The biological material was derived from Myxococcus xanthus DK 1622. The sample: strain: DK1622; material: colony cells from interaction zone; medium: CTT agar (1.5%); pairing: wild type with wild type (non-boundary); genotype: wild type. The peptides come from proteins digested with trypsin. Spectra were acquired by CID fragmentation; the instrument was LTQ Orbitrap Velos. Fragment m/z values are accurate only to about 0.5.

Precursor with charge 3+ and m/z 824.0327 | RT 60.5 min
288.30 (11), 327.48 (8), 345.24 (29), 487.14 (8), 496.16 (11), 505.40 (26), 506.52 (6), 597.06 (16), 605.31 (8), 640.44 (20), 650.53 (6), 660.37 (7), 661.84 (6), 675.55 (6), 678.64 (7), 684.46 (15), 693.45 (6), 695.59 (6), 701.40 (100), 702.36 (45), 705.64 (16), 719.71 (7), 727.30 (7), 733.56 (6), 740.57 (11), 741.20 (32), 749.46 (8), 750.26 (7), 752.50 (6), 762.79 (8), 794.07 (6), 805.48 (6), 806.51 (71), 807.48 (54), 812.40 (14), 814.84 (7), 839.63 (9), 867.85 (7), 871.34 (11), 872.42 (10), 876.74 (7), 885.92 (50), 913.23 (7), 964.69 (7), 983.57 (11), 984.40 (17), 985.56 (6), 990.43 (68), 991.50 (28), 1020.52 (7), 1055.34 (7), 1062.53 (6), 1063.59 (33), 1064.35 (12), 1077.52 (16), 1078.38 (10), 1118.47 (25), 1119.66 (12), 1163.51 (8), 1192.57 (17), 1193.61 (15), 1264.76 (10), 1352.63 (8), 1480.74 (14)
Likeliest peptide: LVIHPDEC(+57.02)IDC(+57.02)GAC(+57.02)EPVC(+57.02)PTK (0.99)
Molecular formula: C102H164N28O35S4
Precursor error: -1.4 ppm
Matched intensity: 51%
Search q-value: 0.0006
Protein: Ferredoxin (MXAN_3051, Q1D7W4)
Specificity: one end was not made by the enzyme
Labelled peaks:
345.24  y3
505.40  y4
506.52  y4 isotope
597.06  b10^2
675.55  b6
701.40  y6
702.36  y6 isotope
705.64  b12^2
741.20  b13^2
983.57  b17^2
990.43  y8
991.50  y8 isotope
1063.59  b18^2
1077.52  b9
1078.38  b9 isotope
1118.47  y10
1119.66  y10 isotope
1192.57  b10
1193.61  b10 isotope
1352.63  b11
1480.74  b13